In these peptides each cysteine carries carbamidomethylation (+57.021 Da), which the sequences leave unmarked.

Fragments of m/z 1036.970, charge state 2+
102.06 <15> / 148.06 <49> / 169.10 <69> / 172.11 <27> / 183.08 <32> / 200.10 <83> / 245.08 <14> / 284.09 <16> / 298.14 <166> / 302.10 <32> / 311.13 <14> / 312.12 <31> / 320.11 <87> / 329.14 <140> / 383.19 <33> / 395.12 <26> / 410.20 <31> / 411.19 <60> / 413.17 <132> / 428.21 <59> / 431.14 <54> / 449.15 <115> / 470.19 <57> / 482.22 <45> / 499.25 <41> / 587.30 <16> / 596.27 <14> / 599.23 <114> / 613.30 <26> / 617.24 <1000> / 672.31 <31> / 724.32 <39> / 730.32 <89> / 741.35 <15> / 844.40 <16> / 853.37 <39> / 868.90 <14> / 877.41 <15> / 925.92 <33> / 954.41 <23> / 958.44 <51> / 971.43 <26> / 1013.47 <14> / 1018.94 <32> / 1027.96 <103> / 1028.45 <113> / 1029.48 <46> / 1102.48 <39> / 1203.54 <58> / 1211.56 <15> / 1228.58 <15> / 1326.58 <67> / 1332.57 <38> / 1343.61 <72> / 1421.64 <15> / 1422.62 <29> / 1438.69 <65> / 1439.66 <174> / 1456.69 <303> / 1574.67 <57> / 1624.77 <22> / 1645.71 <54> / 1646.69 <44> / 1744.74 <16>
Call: QAEVANQETKEDLPAEN(deam)GE (secure)
Modifications: deamidation on N17 | Molecular formula: C84H133N23O38 | Calculated mass: 2071.9182 Da | Cleavages seen: 14 of 18 | Observed mass: 2071.925 Da
Ion assignments:
y6: 617.24
b13: 1456.69
b13-17: 1439.66
internal PAE: 298.14
b3: 329.14
y4: 449.15
y6-18: 599.23
prec-17^2: 1028.45
prec-18^2: 1027.96
y7: 730.32
y3: 320.11
b2: 200.10
b12: 1343.61
internal PA: 169.10
b12-17: 1326.58
b13-18: 1438.69
b4-17: 411.19
b4: 428.21
y11: 1203.54
y14: 1574.67
internal PAEN(deam)G: 470.19
y4-18: 431.14
y15: 1645.71
y1: 148.06
b5-17: 482.22
b5: 499.25
b7-17: 724.32
y10: 1102.48
b8-17: 853.37
y12: 1332.57
b17-18^2: 925.92
y3-18: 302.10
b2-17: 183.08
b3-17: 312.12
b12^2: 672.31
b4-18: 410.20
a2: 172.11
b9: 971.43
b6: 613.30
b9-17: 954.41
b15: 1624.77
immonium E: 102.06
b16^2: 877.41
b7: 741.35
b11-17: 1211.56
b11: 1228.58
b6-17: 596.27
internal ED: 245.08
b3-18: 311.13
b16-17^2: 868.90

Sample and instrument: Sample organism: Homo sapiens. Precursors were fragmented using HCD.